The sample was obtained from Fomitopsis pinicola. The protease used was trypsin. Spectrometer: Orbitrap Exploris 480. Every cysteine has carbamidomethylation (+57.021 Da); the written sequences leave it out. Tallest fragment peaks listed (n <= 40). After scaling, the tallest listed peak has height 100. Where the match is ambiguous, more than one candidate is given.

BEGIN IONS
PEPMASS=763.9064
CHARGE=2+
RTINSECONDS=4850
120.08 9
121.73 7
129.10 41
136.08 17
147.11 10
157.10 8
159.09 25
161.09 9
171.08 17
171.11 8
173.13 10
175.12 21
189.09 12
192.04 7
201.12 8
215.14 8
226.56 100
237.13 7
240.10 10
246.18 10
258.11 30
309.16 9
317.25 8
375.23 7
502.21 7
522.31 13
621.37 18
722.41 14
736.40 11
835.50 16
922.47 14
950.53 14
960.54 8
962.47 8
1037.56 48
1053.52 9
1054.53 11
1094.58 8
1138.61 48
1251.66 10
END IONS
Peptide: STSLTSDLTVFVTR
Conf.: 99%
Precursor mass error: -0.4 ppm | Intensity explained: 48% | Neutral mass: 1525.798 Da | Residues the ladder does not order: S1-T2, S3-L4
Ion assignments: 175.12: y1, 375.23: y3, 522.31: y4, 621.37: y5, 722.41: y6, 835.50: y7, 950.53: y8, 1037.56: y9, 1138.61: y10, 189.09: b2, 1251.66: b12, 171.08: b2-H2O, 258.11: b3-H2O, 161.09: a2, 173.13: int. SL-CO, 201.12: int. SL, 215.14: int. LT, 120.08: imm F